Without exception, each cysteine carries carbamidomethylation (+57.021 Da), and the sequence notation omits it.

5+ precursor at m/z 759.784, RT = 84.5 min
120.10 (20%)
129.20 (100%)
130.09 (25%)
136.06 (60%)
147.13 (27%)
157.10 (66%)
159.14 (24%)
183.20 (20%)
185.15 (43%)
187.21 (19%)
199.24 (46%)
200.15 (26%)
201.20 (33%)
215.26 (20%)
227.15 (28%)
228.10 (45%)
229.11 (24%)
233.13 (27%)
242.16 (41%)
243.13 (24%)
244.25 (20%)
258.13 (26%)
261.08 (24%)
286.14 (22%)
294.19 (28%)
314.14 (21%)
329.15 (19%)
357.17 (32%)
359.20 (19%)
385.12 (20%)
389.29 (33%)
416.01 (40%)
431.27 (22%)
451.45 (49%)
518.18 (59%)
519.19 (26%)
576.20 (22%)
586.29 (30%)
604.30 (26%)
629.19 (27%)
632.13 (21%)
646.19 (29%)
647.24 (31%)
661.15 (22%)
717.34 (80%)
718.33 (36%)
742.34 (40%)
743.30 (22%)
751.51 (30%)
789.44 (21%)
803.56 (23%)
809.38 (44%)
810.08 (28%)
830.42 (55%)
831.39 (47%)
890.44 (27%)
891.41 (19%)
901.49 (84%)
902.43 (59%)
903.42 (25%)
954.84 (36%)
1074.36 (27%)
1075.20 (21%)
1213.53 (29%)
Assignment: KTSSLSILAIAGVEPYQEKPGEEYMNEAQLSHFK 90%
Elemental formula: C169H264N42O55S
Share of listed intensity explained: 42%
Bonds covered: 11 of 33
Interpreted peaks:
| m/z | ion |
|---|---|
| 147.13 | y1 |
| 294.19 | y2 |
| 431.27 | y3 |
| 518.18 | y4 |
| 890.44 | y15(2+) |
| 1213.53 | y20(2+) |
| 159.14 | b3(2+) |
| 604.30 | b6 |
| 717.34 | b7 |
| 359.20 | b7(2+) |
| 901.49 | b9 |
| 451.45 | b9(2+) |
| 810.08 | b23(3+) |
| 742.34 | y6-NH3 |
| 586.29 | b6-H2O |
| 416.01 | b8(2+) or y7(2+) |
| 830.42 | y7 or b8 |
| 120.10 | immonium F |
| 136.06 | immonium Y |
| 519.19 | y4 13C |
| 718.33 | b7 13C |
| 743.30 | y6-NH3 13C |
| 902.43 | b9 13C |

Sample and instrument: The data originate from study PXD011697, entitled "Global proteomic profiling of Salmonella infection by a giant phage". This sample is of Salmonella phage SPN3US origin. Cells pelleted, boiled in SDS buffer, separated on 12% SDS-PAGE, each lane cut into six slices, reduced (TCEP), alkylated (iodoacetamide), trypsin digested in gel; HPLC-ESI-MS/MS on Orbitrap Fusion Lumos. The proteins had been digested by trypsin. Recorded on Orbitrap Fusion Lumos. Expect fragment mass errors of up to 0.5 m/z.